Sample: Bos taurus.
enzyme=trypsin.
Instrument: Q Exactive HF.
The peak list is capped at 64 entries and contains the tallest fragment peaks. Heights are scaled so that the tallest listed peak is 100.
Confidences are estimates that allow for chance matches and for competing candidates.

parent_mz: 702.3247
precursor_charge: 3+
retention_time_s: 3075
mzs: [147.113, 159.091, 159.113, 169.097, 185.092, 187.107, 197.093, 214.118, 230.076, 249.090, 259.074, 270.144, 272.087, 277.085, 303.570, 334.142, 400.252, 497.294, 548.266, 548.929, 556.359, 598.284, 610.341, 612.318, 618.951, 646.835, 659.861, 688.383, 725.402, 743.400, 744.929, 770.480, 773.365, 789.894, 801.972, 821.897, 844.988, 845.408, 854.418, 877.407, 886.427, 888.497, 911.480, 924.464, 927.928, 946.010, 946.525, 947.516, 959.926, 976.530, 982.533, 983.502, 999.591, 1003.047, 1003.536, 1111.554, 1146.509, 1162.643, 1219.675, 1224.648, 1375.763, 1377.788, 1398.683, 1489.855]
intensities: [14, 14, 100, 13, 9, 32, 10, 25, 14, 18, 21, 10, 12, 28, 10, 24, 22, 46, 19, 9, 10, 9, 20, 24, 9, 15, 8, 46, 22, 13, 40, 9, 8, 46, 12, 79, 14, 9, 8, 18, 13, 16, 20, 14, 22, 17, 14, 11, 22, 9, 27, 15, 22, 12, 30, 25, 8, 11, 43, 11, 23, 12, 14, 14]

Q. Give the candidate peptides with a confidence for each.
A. SVM(+15.99)EPM(+15.99)C(+71.04)LEAWLDGHRK
ID confidence: 99%

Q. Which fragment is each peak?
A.
- 147.113: y1
- 497.294: y4
- 612.318: y5
- 725.402: y6
- 911.480: y7
- 982.533: y8
- 1111.554: y9
- 1224.648: y10
- 1398.683: y11
- 773.365: y12(2+)
- 821.897: y13(2+)
- 886.427: y14(2+)
- 959.926: y15(2+)
- 187.107: b2
- 334.142: b3
- 789.894: y13-CH4SO(2+)
- 854.418: y14-CH4SO(2+)
- 877.407: y14-H2O(2+)
- 927.928: y15-CH4SO(2+)
- 169.097: b2-H2O
- 270.144: b3-CH4SO
- 159.113: a2
- 249.090: int. M(+15.99)E-CO
- 259.074: int. M(+15.99)E-H2O
- 277.085: int. M(+15.99)E
- 159.091: imm W

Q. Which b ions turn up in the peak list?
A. b2 and b3.

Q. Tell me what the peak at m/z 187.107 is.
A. Peak m/z 187.107 -> b2: the first 2 residues (SV), charge 1+.

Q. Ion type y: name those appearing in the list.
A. y1, y4, y5, y6, y7, y8, y9, y10, y11, y12, y13, y14 and y15.